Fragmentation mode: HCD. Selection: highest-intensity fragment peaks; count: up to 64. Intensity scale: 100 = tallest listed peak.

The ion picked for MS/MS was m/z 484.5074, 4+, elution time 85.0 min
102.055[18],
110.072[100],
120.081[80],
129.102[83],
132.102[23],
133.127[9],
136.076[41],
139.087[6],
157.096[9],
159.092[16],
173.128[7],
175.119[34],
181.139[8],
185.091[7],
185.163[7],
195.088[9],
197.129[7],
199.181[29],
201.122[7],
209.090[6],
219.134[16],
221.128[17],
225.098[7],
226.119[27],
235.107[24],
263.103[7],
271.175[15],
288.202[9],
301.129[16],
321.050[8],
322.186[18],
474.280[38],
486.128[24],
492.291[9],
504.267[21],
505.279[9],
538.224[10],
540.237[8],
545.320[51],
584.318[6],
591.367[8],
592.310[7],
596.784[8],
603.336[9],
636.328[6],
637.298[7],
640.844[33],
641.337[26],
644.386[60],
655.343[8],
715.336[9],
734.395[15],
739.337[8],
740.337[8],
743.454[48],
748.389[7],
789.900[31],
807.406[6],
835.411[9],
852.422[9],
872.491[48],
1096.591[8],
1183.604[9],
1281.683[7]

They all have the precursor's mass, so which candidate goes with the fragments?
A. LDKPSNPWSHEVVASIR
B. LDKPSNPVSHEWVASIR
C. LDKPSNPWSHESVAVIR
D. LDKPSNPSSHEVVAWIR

D, that is, LDKPSNPSSHEVVAWIR. b and y ions with a match: 7 for A, 7 for B, 7 for C and 15 for D.

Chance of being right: 0.99
Marked peaks: [(102.055, "immonium E"), (110.072, "immonium H"), (157.096, "internal-PS-CO"), (159.092, "immonium W"), (175.119, "y1"), (185.091, "internal-PS"), (201.122, "a2"), (225.098, "internal-SH"), (271.175, "y2-NH3"), (288.202, "y2"), (474.280, "y3"), (505.279, "y8^2"), (538.224, "internal-PSSHE"), (545.320, "y4"), (592.310, "y10^2"), (596.784, "b11^2"), (640.844, "y11^2"), (644.386, "y5"), (655.343, "b6"), (734.395, "b7-H2O"), (743.454, "y6"), (789.900, "y14^2"), (872.491, "y7"), (1096.591, "y9"), (1183.604, "y10")]